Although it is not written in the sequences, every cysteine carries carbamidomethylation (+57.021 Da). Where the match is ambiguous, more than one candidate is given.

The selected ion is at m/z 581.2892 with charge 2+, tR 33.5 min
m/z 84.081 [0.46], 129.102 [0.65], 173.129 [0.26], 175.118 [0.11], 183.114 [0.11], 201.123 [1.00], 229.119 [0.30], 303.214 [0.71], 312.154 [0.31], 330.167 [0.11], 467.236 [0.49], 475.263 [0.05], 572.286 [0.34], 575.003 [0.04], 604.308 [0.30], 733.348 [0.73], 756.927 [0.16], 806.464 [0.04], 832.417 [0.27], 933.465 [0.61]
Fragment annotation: 84.081 -> immonium K-NH3 | 175.118 -> y_1 | 201.123 -> a_2 | 229.119 -> b_2 | 303.214 -> y_2 | 312.154 -> b_3-H2O | 330.167 -> b_3 | 467.236 -> y_8²⁺ | 475.263 -> y_4 | 572.286 -> p-H2O²⁺ | 604.308 -> y_5 | 733.348 -> y_6 | 832.417 -> y_7 | 933.465 -> y_8
Leading candidate: EVTVEEGDKR, probability 99%
PTMs: none | Elemental formula: C47H80N14O20 | Theoretical neutral mass: 1160.5673 Da | Mass error: -3.0 ppm | Bonds covered: 7 of 9 | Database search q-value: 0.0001 | Protein match: UDP-3-O-acyl-N-acetylglucosamine deacetylase (lpxC, Q88N71) | Order not shown by the fragments: E1-V2, G7-D8

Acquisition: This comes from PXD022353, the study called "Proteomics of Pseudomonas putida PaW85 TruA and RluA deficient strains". Biological source: Pseudomonas putida KT2440. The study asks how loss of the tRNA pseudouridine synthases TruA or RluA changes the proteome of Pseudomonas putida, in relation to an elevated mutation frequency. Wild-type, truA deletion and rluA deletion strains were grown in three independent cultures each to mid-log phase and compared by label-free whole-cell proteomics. Protein cleavage by trypsin. The mass spectrometer used for acquisition was LTQ Orbitrap XL.